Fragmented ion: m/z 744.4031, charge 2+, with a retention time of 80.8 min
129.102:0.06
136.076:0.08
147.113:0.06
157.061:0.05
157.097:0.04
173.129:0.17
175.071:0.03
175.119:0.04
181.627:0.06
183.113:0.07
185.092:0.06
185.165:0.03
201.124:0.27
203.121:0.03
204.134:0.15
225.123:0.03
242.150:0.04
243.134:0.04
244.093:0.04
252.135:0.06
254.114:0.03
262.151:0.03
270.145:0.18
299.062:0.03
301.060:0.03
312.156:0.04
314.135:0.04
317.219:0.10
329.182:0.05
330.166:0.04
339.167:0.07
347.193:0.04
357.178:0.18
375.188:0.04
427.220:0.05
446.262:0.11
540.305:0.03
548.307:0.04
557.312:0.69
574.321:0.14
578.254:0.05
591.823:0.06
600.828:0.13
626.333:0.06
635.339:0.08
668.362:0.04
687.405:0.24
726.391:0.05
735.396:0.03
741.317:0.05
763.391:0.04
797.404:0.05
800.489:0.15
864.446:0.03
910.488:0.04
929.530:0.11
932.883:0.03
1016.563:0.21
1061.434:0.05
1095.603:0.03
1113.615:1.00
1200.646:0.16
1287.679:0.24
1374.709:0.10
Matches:
* LSSSPSEILQELGK, near certain
Calculated monoisotopic mass: 1486.7879 Da
Matched intensity: 84%
Cleavages seen: 13 of 13
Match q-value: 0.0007
Precursor neutral mass: 1486.792 Da
Order not shown by the fragments: none
Assigned peaks: 129.10 [y1-H2O]; 147.11 [y1]; 157.06 [int SS-H2O]; 157.10 [int SP-CO]; 173.13 [a2]; 175.07 [int SS]; 183.11 [b2-H2O]; 185.09 [int SP]; 201.12 [b2]; 204.13 [y2]; 225.12 [int EI-H2O]; 242.15 [int LQ]; 243.13 [int EI]; 270.15 [b3-H2O]; 312.16 [int SEI-H2O]; 314.14 [int PSE]; 317.22 [y3]; 330.17 [int SEI]; 347.19 [a4]; 357.18 [b4-H2O]; 375.19 [b4]; 427.22 [int PSEI]; 446.26 [y4]; 540.31 [int PSEIL]; 548.31 [y10-H2O²⁺]; 557.31 [y10²⁺]; 574.32 [y5]; 591.82 [y11-H2O²⁺]; 600.83 [y11²⁺]; 635.34 [y12-H2O²⁺]; 668.36 [int PSEILQ]; 687.41 [y6]; 735.40 [precursor-H2O²⁺]; 800.49 [y7]; 929.53 [y8]; 1016.56 [y9]; 1095.60 [y10-H2O]; 1113.62 [y10]; 1200.65 [y11]; 1287.68 [y12]; 1374.71 [y13]

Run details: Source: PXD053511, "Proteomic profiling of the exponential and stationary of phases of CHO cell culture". Source species: Cricetulus griseus. Recorded for this sample: strain: CHO-K1GS (non-antibody producing); material: cell pellet; medium: CD FortiCHO with 4 mM L-glutamine; treatment: cycloheximide before harvest; dose: 100 µg/ml for 5 min; time: 96 h (exponential phase). Protein digestion was performed with trypsin. Run on Orbitrap Eclipse, fragmented with HCD.